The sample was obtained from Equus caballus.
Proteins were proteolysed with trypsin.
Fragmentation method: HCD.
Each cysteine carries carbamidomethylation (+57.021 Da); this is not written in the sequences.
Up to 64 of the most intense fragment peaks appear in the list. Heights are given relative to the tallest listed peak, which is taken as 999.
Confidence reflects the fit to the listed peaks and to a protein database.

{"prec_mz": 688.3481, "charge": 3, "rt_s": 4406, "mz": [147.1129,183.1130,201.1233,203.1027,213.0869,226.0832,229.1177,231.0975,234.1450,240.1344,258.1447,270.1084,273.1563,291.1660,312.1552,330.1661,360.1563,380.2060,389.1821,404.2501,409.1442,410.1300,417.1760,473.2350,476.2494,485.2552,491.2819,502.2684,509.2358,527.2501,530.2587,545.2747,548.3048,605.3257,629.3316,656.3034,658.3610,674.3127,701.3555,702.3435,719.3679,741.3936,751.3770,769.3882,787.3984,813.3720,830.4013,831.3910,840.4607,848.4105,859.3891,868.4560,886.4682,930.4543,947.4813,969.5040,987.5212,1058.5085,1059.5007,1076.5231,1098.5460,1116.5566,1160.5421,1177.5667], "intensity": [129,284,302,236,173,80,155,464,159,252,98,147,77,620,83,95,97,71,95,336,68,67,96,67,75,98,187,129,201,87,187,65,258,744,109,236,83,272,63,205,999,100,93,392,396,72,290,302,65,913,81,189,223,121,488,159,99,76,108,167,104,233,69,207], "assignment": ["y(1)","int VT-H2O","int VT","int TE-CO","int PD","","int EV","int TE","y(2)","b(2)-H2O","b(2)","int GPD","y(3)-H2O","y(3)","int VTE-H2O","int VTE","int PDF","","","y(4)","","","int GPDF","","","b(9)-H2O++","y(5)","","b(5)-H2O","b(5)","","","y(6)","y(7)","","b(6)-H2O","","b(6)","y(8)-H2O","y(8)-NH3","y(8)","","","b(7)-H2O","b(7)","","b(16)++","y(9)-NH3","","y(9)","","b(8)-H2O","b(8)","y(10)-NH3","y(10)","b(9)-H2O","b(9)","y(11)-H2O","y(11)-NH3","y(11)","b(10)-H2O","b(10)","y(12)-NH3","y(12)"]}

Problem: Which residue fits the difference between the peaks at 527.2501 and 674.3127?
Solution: The match is phenylalanine (F): gap 147.0626, residue mass 147.0684.

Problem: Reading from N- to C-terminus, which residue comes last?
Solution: It is lysine (K).

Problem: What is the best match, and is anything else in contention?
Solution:
* EKGPDFLVTEVENGGSLGSK (0.99)

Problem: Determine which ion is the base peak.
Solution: m/z 719.3679 corresponds to y(8), i.e. the last 8 residues (NGGSLGSK), charge 1+.

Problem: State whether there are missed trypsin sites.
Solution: 1 left uncut: after K2.

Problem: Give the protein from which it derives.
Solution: Pyruvate kinase (PKM, A0A3Q2I196), residues 253 to 272.

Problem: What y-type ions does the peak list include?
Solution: y1, y2, y3, y4, y5, y6, y7, y8, y9, y10, y11 and y12.